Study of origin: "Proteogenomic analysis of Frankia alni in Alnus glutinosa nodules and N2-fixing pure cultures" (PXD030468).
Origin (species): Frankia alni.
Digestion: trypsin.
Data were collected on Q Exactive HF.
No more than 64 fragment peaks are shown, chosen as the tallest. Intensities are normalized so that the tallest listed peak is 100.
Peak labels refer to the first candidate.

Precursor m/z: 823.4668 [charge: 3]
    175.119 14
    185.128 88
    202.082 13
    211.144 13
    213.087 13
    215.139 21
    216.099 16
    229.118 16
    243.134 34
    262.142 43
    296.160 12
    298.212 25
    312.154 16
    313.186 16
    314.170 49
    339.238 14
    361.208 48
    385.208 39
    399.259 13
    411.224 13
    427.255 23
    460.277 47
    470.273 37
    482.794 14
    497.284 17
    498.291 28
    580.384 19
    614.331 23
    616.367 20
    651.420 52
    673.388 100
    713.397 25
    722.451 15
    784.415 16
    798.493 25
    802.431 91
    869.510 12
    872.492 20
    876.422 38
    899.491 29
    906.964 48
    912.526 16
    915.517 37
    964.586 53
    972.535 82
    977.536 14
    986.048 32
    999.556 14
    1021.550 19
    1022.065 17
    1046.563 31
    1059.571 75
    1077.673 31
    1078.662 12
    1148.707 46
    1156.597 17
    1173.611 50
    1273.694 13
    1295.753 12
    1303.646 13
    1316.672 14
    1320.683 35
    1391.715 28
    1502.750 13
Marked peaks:
y2 +DK	262.14
y3 +V	361.21
y4 +V	460.28
y6 +GV	616.37
y7 +G	673.39
y8 +E	802.43
y9 +L	915.52
y10 +G	972.54
y11 +S	1059.57
y12 +N	1173.61
y13 +F	1320.68
y14 +A	1391.72
y19(2+)	986.05
b2 +LA	185.13
b3 +L	298.21
b4 +E	427.26
b5 +A	498.29
b9	964.59
b9(2+)	482.79
b10 +I	1077.67
b11 +A	1148.71
y8-H2O	784.42
y12-NH3	1156.60
y13-NH3	1303.65
y19-NH3(2+)	977.54
a4	399.26
internal NS	202.08
internal PI	211.14
internal LE-CO	215.14
internal LE	243.13
internal ALE-H2O	296.16
internal QIA	313.19
internal ALE	314.17
internal PIK	339.24
internal ALEA	385.21
internal LEAP	411.22
internal PIKQI	580.38
internal PIKQIA	651.42
Top hit: LALEAPIKQIAFNSGLEGGVVVDK, 99%
PTMs: none; Chemical formula: C112H186N28O34; Calculated mass: 2467.3686 Da; Precursor error: +4.0 ppm; Bond coverage: 17 of 23; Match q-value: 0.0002